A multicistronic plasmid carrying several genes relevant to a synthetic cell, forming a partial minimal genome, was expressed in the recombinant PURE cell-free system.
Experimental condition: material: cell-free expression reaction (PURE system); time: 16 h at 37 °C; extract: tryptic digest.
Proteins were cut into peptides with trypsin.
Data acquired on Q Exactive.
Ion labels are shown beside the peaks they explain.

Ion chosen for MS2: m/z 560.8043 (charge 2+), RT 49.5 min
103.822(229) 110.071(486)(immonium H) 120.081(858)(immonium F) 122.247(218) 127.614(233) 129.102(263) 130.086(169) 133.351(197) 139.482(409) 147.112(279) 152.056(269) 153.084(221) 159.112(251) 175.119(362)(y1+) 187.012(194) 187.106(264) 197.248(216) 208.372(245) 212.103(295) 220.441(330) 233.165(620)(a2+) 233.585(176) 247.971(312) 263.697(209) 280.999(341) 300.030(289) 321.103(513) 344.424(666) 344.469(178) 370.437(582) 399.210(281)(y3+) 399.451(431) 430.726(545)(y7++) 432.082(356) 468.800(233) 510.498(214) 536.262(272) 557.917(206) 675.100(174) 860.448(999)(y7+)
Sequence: FLPNLHSHR, probability 99%
Mass error: +0.3 ppm; Explained intensity: 31%; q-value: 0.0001; Protein match: Large ribosomal subunit protein bL28 (rpmB, P0A7M4); Residues the ladder does not order: F1-L2, P3-H6, S7-H8